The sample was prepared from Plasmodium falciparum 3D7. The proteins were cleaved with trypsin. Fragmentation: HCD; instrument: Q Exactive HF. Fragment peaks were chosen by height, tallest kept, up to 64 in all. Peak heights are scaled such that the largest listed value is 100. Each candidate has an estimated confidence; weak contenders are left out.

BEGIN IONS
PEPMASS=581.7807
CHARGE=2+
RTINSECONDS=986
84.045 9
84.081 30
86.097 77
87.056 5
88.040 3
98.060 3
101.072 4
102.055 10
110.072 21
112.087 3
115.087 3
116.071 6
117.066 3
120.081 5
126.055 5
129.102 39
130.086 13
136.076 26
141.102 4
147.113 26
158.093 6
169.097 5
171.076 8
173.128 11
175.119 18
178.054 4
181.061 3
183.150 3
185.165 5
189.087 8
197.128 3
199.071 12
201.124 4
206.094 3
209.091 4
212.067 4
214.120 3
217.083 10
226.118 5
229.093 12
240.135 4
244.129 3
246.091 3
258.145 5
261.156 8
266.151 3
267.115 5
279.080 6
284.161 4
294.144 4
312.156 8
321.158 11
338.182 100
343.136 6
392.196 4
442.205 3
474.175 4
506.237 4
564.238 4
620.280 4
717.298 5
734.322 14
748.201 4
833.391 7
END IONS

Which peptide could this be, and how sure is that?
ESIVNNNMNK (secure, 99%)

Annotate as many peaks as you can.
{"immonium E-H2O": 84.045, "immonium K-NH3": 84.081, "immonium L/I": 86.097, "immonium N": 87.056, "a1": 102.055, "y1-H2O": 129.102, "y1-NH3": 130.086, "y1": 147.113, "a2": 189.087, "b2-H2O": 199.071, "b2": 217.083, "y2-NH3": 244.129, "y2": 261.156, "b3-H2O": 312.156, "internal NNN": 343.136, "y3": 392.196, "internal VNNN": 442.205, "internal NNNM": 474.175, "y4": 506.237, "y5": 620.280, "y6-NH3": 717.298, "y6": 734.322, "y7": 833.391}

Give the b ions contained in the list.
b2.

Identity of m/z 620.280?
The peak at m/z 620.280 belongs to y5, i.e. the last 5 residues (NNMNK), charge 1+.

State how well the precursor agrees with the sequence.
Against the calculated m/z of 581.7797, the error is +1.7 ppm.

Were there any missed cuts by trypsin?
No site was missed.